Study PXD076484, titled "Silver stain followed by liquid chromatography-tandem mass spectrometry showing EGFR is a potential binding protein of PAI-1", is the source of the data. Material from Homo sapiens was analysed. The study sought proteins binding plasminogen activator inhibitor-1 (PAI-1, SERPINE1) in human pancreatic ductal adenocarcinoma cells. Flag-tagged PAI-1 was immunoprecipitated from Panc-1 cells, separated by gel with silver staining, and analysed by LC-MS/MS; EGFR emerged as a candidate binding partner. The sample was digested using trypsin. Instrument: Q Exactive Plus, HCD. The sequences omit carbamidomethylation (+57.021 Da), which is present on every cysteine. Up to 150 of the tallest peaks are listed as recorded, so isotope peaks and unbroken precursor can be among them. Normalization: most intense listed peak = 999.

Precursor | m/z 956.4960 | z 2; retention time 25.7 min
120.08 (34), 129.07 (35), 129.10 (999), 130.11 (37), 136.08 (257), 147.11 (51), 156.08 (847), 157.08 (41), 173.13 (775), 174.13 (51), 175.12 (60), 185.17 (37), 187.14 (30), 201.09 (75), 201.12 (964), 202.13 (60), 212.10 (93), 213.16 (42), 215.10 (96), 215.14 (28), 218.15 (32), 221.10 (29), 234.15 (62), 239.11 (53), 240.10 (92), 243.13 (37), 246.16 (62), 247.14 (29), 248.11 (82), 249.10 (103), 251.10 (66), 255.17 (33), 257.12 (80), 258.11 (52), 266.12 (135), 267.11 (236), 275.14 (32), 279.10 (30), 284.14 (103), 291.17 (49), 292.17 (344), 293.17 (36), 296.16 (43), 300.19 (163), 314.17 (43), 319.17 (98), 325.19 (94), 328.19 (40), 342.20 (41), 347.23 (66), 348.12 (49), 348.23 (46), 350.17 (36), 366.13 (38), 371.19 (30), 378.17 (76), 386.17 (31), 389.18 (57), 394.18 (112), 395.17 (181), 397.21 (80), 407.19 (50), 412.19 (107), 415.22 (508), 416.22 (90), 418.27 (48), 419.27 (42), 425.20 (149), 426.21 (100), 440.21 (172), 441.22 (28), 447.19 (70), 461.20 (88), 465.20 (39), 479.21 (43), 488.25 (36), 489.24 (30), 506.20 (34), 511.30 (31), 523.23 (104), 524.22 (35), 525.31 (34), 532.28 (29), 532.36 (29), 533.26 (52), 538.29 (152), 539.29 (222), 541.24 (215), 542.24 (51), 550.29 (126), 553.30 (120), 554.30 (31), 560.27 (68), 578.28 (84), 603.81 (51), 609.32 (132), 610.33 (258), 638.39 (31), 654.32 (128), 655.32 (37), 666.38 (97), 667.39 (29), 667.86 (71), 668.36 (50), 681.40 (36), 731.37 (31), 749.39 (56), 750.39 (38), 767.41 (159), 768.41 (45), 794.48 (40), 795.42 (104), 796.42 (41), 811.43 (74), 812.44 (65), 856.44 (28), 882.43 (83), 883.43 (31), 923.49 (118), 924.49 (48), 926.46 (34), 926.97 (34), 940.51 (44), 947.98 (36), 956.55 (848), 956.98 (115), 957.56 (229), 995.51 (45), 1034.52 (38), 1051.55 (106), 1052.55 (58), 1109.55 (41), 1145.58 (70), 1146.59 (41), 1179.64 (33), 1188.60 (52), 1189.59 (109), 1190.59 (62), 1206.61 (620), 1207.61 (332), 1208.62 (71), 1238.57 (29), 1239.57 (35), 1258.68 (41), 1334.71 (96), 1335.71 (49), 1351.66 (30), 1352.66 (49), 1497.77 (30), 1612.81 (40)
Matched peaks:
| m/z | ion |
|---|---|
| 136.08 | imm Y |
| 156.08 | y1+ |
| 157.08 | y1+ isotope |
| 173.13 | a2+ |
| 174.13 | a2+ isotope |
| 185.17 | internal IV-CO |
| 201.12 | b2+ |
| 202.13 | b2+ isotope |
| 212.10 | internal PN |
| 213.16 | internal IV |
| 215.10 | internal VD |
| 215.14 | internal LE-CO |
| 240.10 | internal EQ-H2O |
| 243.13 | internal LE |
| 251.10 | internal DY-CO |
| 257.12 | internal QQ |
| 258.11 | internal EQ |
| 266.12 | y2-H2O+ |
| 267.11 | y2-NH3+ |
| 279.10 | internal DY |
| 284.14 | y2+ |
| 292.17 | internal YK |
| 293.17 | internal YK isotope |
| 300.19 | b3+ |
| 325.19 | internal PNL |
| 328.19 | internal IVD |
| 342.20 | internal LDL |
| 371.19 | internal LEQ |
| 386.17 | internal EQQ |
| 394.18 | y3-H2O+ |
| 395.17 | y3-NH3+ |
| 397.21 | b4-H2O+ |
| 407.19 | internal DYK |
| 412.19 | y3+ |
| 415.22 | b4+ |
| 416.22 | b4+ isotope |
| 440.21 | internal PNLD |
| 441.22 | internal PNLD isotope |
| 523.23 | y4-H2O+ |
| 541.24 | y4+ |
| 542.24 | y4+ isotope |
| 550.29 | a5+ |
| 553.30 | internal PNLDL |
| 554.30 | internal PNLDL isotope |
| 560.27 | b5-H2O+ |
| 578.28 | b5+ |
| 603.81 | y10++ |
| 654.32 | y5+ |
| 655.32 | y5+ isotope |
| 666.38 | internal PNLDLL |
| 667.39 | internal PNLDLL isotope |
| 667.86 | y11++ |
| 668.36 | y11++ isotope |
| 749.39 | y12++ |
| 767.41 | y6+ |
| 768.41 | y6+ isotope |
| 856.44 | y14++ |
| 882.43 | y7+ |
| 883.43 | y7+ isotope |
| 947.98 | prec-NH3++ |
| 995.51 | y8+ |
| 1109.55 | y9+ |
| 1145.58 | b10+ |
| 1146.59 | b10+ isotope |
| 1188.60 | y10-H2O+ |
| 1189.59 | y10-NH3+ |
| 1190.59 | y10-NH3+ isotope |
| 1206.61 | y10+ |
| 1207.61 | y10+ isotope |
| 1208.62 | y10+ 2nd isotope |
| 1258.68 | b11+ |
| 1334.71 | y11+ |
| 1335.71 | y11+ isotope |
| 1497.77 | y12+ |
| 1612.81 | y13+ |
Candidate peptides:
1) SIVDYKPNLDLLEQQH, probability 99%
Formula: C85H134N22O28
Calculated mass: 1910.9738 Da
Error: +1.9 ppm
Bonds covered: 14 of 15
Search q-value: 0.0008
Taxon: Homo sapiens
Precursor neutral mass: 1910.977 Da